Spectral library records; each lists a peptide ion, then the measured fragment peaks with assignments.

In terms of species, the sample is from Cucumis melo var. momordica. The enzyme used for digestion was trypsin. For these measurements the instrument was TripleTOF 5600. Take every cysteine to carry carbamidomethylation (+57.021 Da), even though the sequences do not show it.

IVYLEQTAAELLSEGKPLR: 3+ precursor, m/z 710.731
120.081(463) / 130.066(276) / 136.077(488) = immonium Y /
143.080(124) = internal-AA / 167.078(150) / 173.130(150) = internal-LS-CO /
183.148(125) / 185.090(276) / 185.167(1000) = a2 /
201.123(125) = internal-LS / 213.163(614) = b2 / 228.130(250) /
230.117(149) / 240.097(175) / 249.160(363) = internal-YL-CO /
277.155(214) = internal-YL / 280.165(299) / 298.171(198) /
317.107(148) / 376.225(387) = b3 / 385.253(349) = y3 /
387.228(481) / 394.168(175) / 438.225(249) /
483.230(154) / 487.293(151) / 504.235(153) /
506.259(124) / 534.170(225) / 552.303(124) /
570.372(272) = y5 / 577.267(230) / 595.288(338) /
614.329(124) / 642.363(125) = y12++ / 692.321(147) /
708.378(224) / 714.383(225) / 715.352(153) /
718.248(502) / 729.381(150) = b6-NH3 / 780.366(148) /
786.442(623) = y7 / 792.381(133) / 839.395(175) /
899.528(487) = y8 / 947.438(132) / 950.472(146) /
979.392(125) / 991.526(150) / 1012.613(225) = y9 /
1016.424(172) / 1064.544(201) / 1141.652(574) = y10 /
1172.577(246) / 1192.599(274) / 1212.693(423) = y11 /
1241.566(127) / 1283.727(446) = y12 / 1384.764(421) = y13 /
1512.839(150) = y14 / 1641.884(966) = y15 / 1754.957(349) = y16 /
1918.020(892) = y17
Est. probability: 0.99

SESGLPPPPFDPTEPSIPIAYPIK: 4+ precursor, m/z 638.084
102.056(31) = immonium E / 120.082(73) = immonium F / 129.103(66) = y1-H2O /
130.076(42) / 136.078(37) = immonium Y / 147.114(77) = y1 /
157.099(46) = internal-PS-CO / 167.081(55) = internal-PS-H2O / 181.096(53) /
183.149(166) = internal-LP-CO / 185.092(62) = internal-PS / 189.087(78) = a2 /
211.144(105) = internal-LP / 217.081(92) = b2 / 282.180(99) = internal-PIA /
285.148(35) / 286.136(60) / 296.127(39) /
328.163(49) / 343.127(75) = b4-H2O / 357.249(243) = y3 /
360.156(54) = internal-PFD / 361.141(46) = b4 / 417.247(61) /
445.243(60) = internal-PIAY / 446.226(122) = a5 / 456.209(75) = b5-H2O /
457.209(173) = internal-PPFD / 474.220(179) = b5 / 520.318(112) = y4 /
536.290(39) = internal-PPPPF / 542.297(31) = internal-PIAYP / 543.278(33) = a6 /
554.259(111) = internal-PPPFD / 571.271(120) = b6 / 591.348(185) = y5 /
651.313(458) = internal-PPPPFD / 655.368(72) / 668.322(113) = b7 /
687.311(43) / 704.438(101) = y6 / 766.368(46) /
781.386(31) / 782.386(51) / 783.416(35) /
784.378(122) / 801.485(209) / 801.488(1000) = y7 /
831.402(45) / 849.415(81) / 881.437(87) /
883.477(65) / 914.575(33) = y8 / 950.445(69) /
961.454(41) / 968.452(39) / 978.460(219) /
1030.554(84) / 1098.659(218) = y10 / 1144.526(158) /
1162.537(94) / 1257.624(50) / 1425.803(33) = y13 /
1451.658(39) = b14
Est. probability: 0.99